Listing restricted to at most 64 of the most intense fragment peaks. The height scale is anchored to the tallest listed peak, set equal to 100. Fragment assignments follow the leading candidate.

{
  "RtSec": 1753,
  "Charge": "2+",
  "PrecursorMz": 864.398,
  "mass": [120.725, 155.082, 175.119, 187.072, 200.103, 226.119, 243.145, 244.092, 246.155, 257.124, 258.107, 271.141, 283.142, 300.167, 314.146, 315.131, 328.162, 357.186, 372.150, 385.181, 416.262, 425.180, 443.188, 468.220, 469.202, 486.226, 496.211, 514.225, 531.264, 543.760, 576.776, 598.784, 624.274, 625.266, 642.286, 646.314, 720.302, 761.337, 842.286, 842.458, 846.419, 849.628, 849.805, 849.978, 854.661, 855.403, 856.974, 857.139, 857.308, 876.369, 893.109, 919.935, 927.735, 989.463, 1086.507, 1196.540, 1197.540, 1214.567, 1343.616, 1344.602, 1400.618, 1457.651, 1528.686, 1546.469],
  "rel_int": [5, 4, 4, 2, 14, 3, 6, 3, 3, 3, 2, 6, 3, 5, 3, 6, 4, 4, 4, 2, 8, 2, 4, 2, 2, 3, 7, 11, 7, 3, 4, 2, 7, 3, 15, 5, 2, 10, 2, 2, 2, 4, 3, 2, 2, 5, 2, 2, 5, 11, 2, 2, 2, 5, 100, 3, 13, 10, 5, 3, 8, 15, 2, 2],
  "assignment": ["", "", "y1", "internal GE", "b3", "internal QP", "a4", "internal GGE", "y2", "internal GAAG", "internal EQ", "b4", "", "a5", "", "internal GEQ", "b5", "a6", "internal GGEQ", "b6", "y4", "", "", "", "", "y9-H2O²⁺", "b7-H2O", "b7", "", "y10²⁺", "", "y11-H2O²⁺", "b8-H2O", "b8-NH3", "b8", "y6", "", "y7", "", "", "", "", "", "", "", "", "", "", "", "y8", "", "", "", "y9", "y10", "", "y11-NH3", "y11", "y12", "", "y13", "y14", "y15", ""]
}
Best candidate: AGAAGGEQPLDDDDGLAR
Estimated confidence: very high
Alternatives: n/a
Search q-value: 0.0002; Protein's organism: Mus musculus

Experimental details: The sample was taken from Mus musculus. Conditions of this sample: material: primary myoblasts; genotype: floxed control (Tnf flox); time: 2 days differentiation; extract: cytoplasmic protein fraction. The peptides come from proteins digested with trypsin. Instrument: Orbitrap Exploris 480 (fragmentation by HCD).